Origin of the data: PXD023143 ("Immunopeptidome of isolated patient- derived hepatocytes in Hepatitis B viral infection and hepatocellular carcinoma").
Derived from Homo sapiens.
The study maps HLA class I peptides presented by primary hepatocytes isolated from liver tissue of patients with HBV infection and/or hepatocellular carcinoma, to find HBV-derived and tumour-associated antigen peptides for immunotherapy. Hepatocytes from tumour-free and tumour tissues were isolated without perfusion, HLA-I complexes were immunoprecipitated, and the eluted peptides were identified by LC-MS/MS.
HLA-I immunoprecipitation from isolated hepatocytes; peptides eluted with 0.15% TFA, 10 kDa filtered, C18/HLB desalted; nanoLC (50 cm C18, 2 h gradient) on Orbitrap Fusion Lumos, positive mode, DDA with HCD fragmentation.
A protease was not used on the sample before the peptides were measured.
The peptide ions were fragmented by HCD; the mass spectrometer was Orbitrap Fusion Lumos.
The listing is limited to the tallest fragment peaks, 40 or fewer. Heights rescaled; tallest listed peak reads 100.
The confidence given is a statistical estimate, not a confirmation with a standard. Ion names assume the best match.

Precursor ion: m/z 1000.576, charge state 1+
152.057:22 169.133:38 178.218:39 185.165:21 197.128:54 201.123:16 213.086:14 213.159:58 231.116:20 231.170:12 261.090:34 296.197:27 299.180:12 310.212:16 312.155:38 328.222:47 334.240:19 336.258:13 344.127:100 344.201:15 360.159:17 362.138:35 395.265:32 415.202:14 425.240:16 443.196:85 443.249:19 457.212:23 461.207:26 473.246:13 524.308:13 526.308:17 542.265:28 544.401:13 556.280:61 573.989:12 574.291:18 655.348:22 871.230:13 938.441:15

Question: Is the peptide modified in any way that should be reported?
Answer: None to report.

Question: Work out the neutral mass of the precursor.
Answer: 999.569 Da, obtained as 1 × (m/z − 1.00728).

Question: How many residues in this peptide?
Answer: 9 residues in total.

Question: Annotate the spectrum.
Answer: y(2) 231.170, y(3) 328.222, b(2) 213.159, b(3) 344.201, b(4) 473.246, b(5) 574.291, y(3)-H2O 310.212, b(5)-H2O 556.280, b(6)-H2O 655.348, a(2) 185.165, internal VPV 296.197, internal MET-H2O 344.127, internal VME 360.159, internal MET 362.138, internal VMET 461.207

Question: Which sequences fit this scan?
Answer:
1. IVMETVPVL (99%)

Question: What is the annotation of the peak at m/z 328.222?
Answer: Peak at m/z 328.222, assigned y(3): the last 3 residues (PVL), charge 1+.

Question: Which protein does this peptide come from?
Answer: NF-kappa-B essential modulator (IKBKG, Q9Y6K9), residues 293 to 301.

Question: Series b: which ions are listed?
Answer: b2, b3, b4 and b5.